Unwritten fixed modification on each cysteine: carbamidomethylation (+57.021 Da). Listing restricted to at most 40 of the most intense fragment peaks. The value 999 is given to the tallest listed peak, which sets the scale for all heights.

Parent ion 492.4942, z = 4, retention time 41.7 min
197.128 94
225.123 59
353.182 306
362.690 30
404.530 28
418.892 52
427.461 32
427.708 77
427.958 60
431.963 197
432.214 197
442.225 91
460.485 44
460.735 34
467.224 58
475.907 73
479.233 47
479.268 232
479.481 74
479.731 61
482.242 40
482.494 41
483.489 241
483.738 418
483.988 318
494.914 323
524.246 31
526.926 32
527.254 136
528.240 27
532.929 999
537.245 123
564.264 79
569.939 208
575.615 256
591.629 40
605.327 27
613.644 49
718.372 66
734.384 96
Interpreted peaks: 197.128 is int VP | 225.123 is b2-H2O | 353.182 is b3-H2O | 362.690 is y6²⁺ | 404.530 is y10³⁺ | 431.963 is y15⁴⁺ | 432.214 is y15⁴⁺ isotope | 442.225 is y11³⁺ | 467.224 is b4-H2O | 475.907 is y12³⁺ | 494.914 is y13³⁺ | 524.246 is b5-H2O | 528.240 is y9²⁺ | 532.929 is y14³⁺ | 575.615 is y15³⁺
Sequences that fit:
- EIQNGTLRESDSEHVPR	almost certain, 99%
Chemical formula: C80H131N27O31; Calculated mass: 1965.9504 Da; Error: -1.4 ppm; Explained intensity: 51%; Cleavages seen: 8 of 16; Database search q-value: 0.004; Taxon: Mus musculus; Stretches of unproven order: E1-I2, E9-D11, S12-R17

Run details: Taxonomy: Mus musculus. Sample conditions: material: hippocampal synaptosomes; treatment: DSSO cross-linking. Digest: trypsin. Instrument and fragmentation method: LTQ Orbitrap, CID.